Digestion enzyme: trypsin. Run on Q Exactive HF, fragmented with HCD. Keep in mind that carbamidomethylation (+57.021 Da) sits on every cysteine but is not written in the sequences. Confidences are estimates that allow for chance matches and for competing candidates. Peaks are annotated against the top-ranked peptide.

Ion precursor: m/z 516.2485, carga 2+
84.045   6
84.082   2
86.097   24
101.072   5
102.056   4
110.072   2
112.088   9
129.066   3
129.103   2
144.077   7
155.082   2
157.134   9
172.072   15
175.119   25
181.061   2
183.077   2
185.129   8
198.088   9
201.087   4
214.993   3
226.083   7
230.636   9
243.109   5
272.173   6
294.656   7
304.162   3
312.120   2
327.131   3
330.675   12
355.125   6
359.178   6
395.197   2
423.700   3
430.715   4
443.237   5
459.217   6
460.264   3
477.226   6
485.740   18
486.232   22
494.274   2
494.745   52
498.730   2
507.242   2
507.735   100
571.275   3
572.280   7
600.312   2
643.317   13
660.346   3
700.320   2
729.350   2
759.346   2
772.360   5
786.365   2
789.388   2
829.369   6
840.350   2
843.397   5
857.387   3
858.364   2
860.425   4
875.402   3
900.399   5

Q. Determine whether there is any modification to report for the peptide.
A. Yes, as follows: carbamylation on the N-terminus.

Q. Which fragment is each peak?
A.
175.12: y1+
304.16: y2+
460.26: y3+
660.35: y5+
330.68: y5++
789.39: y6+
395.20: y6++
860.43: y7+
430.72: y7++
172.07: b1+
243.11: b2+
443.24: y3-NH3+
572.28: y4-NH3+
643.32: y5-NH3+
772.36: y6-NH3+
843.40: y7-NH3+
226.08: b2-NH3+
355.13: b3-NH3+
840.35: b7-NH3+
144.08: a1+
507.24: parent-H2O++
507.74: parent-NH3++
183.08: internal AE-H2O
201.09: internal AE
486.23: internal EAER
84.05: immonium E-H2O
101.07: immonium Q
102.06: immonium E
112.09: immonium R-NH3

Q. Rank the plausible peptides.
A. (carb)-QAEAERER
Confidence in the match: 85%

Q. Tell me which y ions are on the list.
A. y1, y2, y3, y5, y6 and y7.